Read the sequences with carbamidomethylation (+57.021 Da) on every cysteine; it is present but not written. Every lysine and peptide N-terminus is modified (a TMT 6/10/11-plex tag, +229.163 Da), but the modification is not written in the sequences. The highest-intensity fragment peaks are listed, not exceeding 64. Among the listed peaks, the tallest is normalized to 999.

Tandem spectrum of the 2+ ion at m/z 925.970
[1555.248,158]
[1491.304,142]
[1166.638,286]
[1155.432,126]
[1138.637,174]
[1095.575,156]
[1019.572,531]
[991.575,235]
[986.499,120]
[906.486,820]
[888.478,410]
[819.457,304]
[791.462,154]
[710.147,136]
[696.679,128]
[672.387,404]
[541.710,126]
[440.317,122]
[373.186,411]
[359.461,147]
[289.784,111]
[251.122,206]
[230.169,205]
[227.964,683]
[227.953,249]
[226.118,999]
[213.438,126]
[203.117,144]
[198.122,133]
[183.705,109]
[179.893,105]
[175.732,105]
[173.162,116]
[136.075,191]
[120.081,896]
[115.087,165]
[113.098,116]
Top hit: LSQNFSLFPQFMY
Probability correct: 75%
Observed mass: 1849.925 Da
Peak annotations:
672.387	b4
819.457	b5 +F
906.486	b6 +S
1019.572	b7 +L
1166.638	b8 +F
888.478	b6-H2O
791.462	a5
991.575	a7
1138.637	a8
373.186	FPQ internal
120.081	imm. F
136.075	imm. Y
230.169	cleaved tag

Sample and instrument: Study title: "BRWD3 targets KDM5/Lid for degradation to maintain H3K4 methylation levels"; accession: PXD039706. The sample material stems from Drosophila melanogaster. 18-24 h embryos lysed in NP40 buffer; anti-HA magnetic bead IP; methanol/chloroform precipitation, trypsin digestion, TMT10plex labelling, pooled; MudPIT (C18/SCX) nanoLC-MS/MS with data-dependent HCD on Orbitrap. The sample: material: embryos; time: 18-24 h after egg laying; extract: anti-HA immunoprecipitation; mixed conditions: BRWD3-HA IP and Oregon-R control IP, 3 replicates each. Protein digestion was performed with trypsin. Fragment spectra were generated by HCD and measured on Orbitrap Fusion.